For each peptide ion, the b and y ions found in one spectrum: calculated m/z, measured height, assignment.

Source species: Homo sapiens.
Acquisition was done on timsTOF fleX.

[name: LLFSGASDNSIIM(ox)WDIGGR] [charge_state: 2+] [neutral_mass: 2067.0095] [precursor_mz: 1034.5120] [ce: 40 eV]
#m/e intensity annotation
461.276 0.66 b4
517.273 1.00 y5
518.297 0.62 b5
589.334 0.76 b6
703.352 0.25 y6
963.472 0.41 y8
1105.552 0.29 b11
1277.631 0.55 y11
1479.690 0.58 y13

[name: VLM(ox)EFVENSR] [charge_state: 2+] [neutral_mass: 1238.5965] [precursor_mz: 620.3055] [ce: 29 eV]
#m/e intensity annotation
360.195 0.16 b3
505.237 0.99 y4
604.305 1.00 y5
751.373 0.49 y6
880.416 0.51 y7
1027.451 0.58 y8

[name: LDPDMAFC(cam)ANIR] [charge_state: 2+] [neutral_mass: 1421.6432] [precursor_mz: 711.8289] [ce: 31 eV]
#m/e intensity annotation
288.203 0.30 y2
402.246 0.21 y3
441.198 0.34 b4
473.283 0.25 y4
572.238 0.20 b5
633.314 0.44 y5
643.276 0.26 b6
780.382 1.00 y6
790.344 0.32 b7
851.419 0.53 y7
950.375 0.40 b8
982.460 0.30 y8
1021.412 0.12 b9
1097.487 0.28 y9
1194.539 0.12 y10

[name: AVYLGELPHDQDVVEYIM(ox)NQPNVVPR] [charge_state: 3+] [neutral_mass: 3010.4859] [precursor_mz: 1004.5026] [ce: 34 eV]
#m/e intensity annotation
371.240 0.89 y3
673.848 0.50 y11(2+)
681.404 0.74 y6
923.506 0.82 y8
1045.001 0.61 b18(2+)
1070.541 1.00 y9
1421.197 0.86 y24(2+)